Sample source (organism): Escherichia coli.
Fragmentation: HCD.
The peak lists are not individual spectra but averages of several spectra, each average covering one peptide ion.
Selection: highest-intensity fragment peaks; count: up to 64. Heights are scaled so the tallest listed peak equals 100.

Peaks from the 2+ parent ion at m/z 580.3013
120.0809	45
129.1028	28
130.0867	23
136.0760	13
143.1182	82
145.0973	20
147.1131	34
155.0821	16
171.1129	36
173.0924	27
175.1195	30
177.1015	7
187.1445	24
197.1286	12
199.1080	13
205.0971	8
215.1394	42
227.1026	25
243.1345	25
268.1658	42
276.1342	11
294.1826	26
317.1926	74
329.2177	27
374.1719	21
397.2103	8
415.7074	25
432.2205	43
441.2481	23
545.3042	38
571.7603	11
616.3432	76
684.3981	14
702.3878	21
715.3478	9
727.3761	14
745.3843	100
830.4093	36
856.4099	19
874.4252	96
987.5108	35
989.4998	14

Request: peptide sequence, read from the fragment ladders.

Neutral mass 1158.588 Da (precursor m/z 580.3013, 2+).

y ladder, read from the C-terminal end, beginning with water plus a proton (19.018):
y1 175.1195: +156.1017 = R
y3 317.1926: +142.0731 = maybe A + A
y4 432.2205: +115.0279 = D
y5 545.3042: +113.0837 = L/I
y6 616.3432: +71.0390 = A
y7 745.3843: +129.0411 = E
y8 874.4252: +129.0409 = E
y9 987.5108: +113.0856 = L/I
From: last y ion; to: whole peptide (MH+); difference: 172.08 = maybe A + T; order not shown

Putting the steps together: [172.08 Da]LEEALD[142.0731 Da]R. This is not a full sequence. Read L as L or I.

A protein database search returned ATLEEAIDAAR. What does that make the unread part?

The gap of 172.08 is AT, calculated 172.085.
The gap of 142.0731 is AA, calculated 142.074.
Peptide mass: 1158.588 Da (calculated).

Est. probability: 99%
Assignments: 145.0973: a2, 155.0821: b2-H2O, 173.0924: b2, 175.1195: y1, 187.1445: int. TL-CO, 197.1286: int. TL-H2O, 215.1394: int. TL, 243.1345: int. LE, 268.1658: b3-H2O, 317.1926: y3, 397.2103: b4-H2O, 432.2205: y4, 545.3042: y5, 616.3432: y6, 727.3761: y7-H2O, 745.3843: y7, 856.4099: y8-H2O, 874.4252: y8, 987.5108: y9